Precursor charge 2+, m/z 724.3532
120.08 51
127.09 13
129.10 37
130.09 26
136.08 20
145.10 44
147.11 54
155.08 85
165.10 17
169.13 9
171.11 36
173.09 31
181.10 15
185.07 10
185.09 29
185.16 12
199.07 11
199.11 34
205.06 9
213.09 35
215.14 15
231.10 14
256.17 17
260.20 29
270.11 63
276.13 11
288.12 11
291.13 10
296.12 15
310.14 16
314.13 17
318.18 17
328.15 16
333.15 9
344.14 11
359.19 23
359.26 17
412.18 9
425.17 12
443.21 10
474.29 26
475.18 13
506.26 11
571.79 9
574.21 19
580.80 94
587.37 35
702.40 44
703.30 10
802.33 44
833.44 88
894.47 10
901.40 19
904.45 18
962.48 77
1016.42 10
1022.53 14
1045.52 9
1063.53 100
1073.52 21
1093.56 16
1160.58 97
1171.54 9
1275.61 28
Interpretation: ATDPTEMDLDVIK, almost certain
Modified residues: none | Formula: C61H102N14O24S | Calculated mass: 1446.6912 Da | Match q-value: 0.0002 | Termini: one end was not made by the enzyme | Residues the ladder does not order: A1-T2
Annotated peaks:
129.10	y1-H2O
130.09	y1-NH3
145.10	a2
147.11	y1
155.08	b2-H2O
171.11	internal PT-CO
173.09	b2
181.10	internal PT-H2O
185.09	internal DP-CO
199.11	internal PT
213.09	internal DP
231.10	internal TE
260.20	y2
270.11	b3-H2O
288.12	b3
296.12	internal TDP-H2O
310.14	internal PTE-H2O
314.13	internal TDP
328.15	internal PTE
344.14	internal DLD
359.26	y3
443.21	internal DLDV
474.29	y4
475.18	internal MDLD
571.79	y10-H2O^2
580.80	y10^2
587.37	y5
702.40	y6
833.44	y7
962.48	y8
1045.52	y9-H2O
1063.53	y9
1160.58	y10
1275.61	y11

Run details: Organism(s): Marchantia polymorpha. Proteins were cut into peptides with trypsin. MS2 spectra: HCD, acquired on Orbitrap Exploris 480.